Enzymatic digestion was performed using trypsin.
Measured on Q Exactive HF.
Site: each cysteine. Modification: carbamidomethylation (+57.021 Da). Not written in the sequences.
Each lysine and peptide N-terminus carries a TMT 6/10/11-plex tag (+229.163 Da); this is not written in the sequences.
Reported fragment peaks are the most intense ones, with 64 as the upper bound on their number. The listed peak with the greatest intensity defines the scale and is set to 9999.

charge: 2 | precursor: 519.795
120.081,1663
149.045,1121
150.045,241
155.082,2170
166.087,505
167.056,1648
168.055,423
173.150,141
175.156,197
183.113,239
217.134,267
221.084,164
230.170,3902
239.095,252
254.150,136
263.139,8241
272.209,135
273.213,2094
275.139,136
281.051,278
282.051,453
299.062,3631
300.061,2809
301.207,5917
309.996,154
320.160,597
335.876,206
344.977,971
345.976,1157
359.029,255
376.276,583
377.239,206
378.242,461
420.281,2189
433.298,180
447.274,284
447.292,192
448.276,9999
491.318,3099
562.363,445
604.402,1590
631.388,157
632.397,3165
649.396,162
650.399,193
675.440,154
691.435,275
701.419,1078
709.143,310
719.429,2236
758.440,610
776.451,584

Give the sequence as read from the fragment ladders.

Precursor neutral mass is 1037.575 Da (m/z 519.795, charge state 2+).

y ladder from the C-terminus, baseline water + proton = 19.018:
y1 166.087: +147.069 = F
y2 263.139: +97.052 = P
y3 320.160: +57.021 = G
Last y ion to MH+: 718.42 = residues left unassigned

For the b series, read from the N-terminus and start from a proton (1.007):
b1 301.207: +300.200 = A with the terminal +229.16
b2 448.276: +147.069 = F
b4 632.397: +184.121 = perhaps A + L/I (order unknown)
b5 719.429: +87.032 = S
b6 776.451: +57.022 = G
The last b ion falls 244.12 short of MH+ minus water, which corresponds to perhaps F + P, or L/I + M (order unknown)

Combined: AF<gap 184.121>SGPF. These steps give only the mass of each gap.

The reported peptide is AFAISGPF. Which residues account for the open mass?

184.121 Da is AI, whose residues add up to 184.121.
Total: 1037.575 Da calculated, 1037.575 Da from the precursor.

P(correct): 0.99
Peak annotations: 120.081 immonium F | 155.082 int(GP) | 166.087 y1 | 230.170 tag ion | 263.139 y2 | 273.213 a1 | 301.207 b1 | 320.160 y3 | 420.281 a2 | 448.276 b2 | 491.318 a3 | 604.402 a4 | 632.397 b4 | 691.435 a5 | 701.419 b5-H2O | 719.429 b5 | 758.440 b6-H2O | 776.451 b6